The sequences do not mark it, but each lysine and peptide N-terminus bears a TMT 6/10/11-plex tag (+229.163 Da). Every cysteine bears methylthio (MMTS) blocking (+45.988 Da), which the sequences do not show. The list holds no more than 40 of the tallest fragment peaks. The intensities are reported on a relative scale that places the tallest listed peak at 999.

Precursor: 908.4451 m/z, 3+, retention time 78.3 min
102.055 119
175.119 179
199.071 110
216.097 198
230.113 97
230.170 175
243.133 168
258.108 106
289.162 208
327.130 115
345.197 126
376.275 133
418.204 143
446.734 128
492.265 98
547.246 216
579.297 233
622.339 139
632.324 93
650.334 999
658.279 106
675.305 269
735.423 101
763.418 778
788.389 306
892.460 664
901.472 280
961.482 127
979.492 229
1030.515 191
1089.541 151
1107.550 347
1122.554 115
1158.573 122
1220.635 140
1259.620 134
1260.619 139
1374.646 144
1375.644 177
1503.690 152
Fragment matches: y1 175.119, y2 289.162, y3 418.204, y4 547.246, y5 675.305, y6 788.389, y7 901.472, y8 1030.515, y9 1158.573, y10 1259.620, y11 1374.646, y12 1503.690, b1 345.197, b2 492.265, b3 579.297, b4 650.334, b5 763.418, b6 892.460, b7 979.492, b8 1107.550, b9 1220.635, y5-17 658.279, b4-18 632.324, b7-18 961.482, b8-18 1089.541, a4 622.339, a5 735.423, internal SQ 216.097, internal TQ 230.113, internal LE 243.133, internal QE 258.108, imm. E 102.055, cleaved tag 230.170, y10+i 1260.619, y11+i 1375.644
Leading candidate: DFSALESQLQ(deam)DTQELLQEENR
Confidence: favoured
Competing matches: DFSALESQLQDTQELLQEENR selected as M+1, outside chance
Protein: Myosin-9 (Myh9, Q8VDD5) | Residues: 1302-1322 | Protein's organism: Mus musculus

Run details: The sample is from Mus musculus. Proteins were cut into peptides with trypsin. Instrument of acquisition: Orbitrap Fusion Lumos.